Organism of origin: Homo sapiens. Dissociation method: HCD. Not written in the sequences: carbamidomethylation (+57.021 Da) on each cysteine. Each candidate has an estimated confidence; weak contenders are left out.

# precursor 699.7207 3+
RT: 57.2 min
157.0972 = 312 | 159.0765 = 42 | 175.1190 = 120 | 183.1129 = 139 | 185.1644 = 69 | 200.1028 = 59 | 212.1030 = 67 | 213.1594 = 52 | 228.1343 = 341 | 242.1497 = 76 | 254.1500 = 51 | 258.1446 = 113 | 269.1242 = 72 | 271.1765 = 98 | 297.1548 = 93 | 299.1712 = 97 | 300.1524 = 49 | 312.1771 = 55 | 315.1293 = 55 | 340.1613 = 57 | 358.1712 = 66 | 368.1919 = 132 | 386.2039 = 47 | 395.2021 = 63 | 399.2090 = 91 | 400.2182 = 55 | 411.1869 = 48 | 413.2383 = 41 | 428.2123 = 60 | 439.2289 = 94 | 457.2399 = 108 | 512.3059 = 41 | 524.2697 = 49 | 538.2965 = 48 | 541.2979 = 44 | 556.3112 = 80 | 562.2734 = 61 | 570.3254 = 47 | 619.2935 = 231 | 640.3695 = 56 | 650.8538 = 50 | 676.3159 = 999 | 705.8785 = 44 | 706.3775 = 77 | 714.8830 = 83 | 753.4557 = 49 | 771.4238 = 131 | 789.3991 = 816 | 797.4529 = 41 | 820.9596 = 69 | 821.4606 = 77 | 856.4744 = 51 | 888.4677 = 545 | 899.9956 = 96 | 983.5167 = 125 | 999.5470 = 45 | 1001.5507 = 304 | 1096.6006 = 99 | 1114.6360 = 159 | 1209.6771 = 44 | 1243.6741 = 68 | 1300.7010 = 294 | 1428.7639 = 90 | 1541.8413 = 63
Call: VGAASAVLQGELLVLGGYSHR (near certain)
PTMs: none | Formula: C93H153N27O28 | Monoisotopic mass: 2096.1378 Da | Error: +1.2 ppm | From protein: Kelch-like protein 33 (KLHL33, A6NCF5) | Residues: 456-476 | Protein's organism: Homo sapiens | Measured neutral mass: 2096.140 Da
Peak identities:
m/z 676.3159: y6
m/z 789.3991: y7
m/z 888.4677: y8
m/z 228.1343: b3
m/z 157.0972: b2
m/z 1001.5507: y9
m/z 1300.7010: y12
m/z 619.2935: y5
m/z 1114.6360: y10
m/z 368.1919: b5-18
m/z 771.4238: y14^2+
m/z 983.5167: b11
m/z 175.1190: y1
m/z 258.1446: int. SAV
m/z 457.2399: b6
m/z 1096.6006: b12
m/z 271.1765: a4
m/z 299.1712: b4
m/z 899.9956: y17^2+
m/z 439.2289: b6-18
m/z 399.2090: y3
m/z 1428.7639: y13
m/z 714.8830: y13^2+
m/z 556.3112: b7
m/z 821.4606: y15^2+ isotope
m/z 242.1497: int. LQ
m/z 185.1644: int. VL-28
m/z 820.9596: y15^2+
m/z 1243.6741: y11
m/z 395.2021: y7^2+
m/z 1541.8413: y14
m/z 562.2734: y4
m/z 428.2123: int. LQGE
m/z 200.1028: int. GAA
m/z 315.1293: int. QGE
m/z 312.1771: y2
m/z 213.1594: int. VL
m/z 856.4744: y16^2+
m/z 650.8538: y12^2+
m/z 538.2965: b7-18
m/z 386.2039: b5
m/z 999.5470: y20^2+
m/z 705.8785: y13-18^2+
m/z 1209.6771: b13
m/z 159.0765: int. AS
m/z 413.2383: int. GELL
m/z 797.4529: b9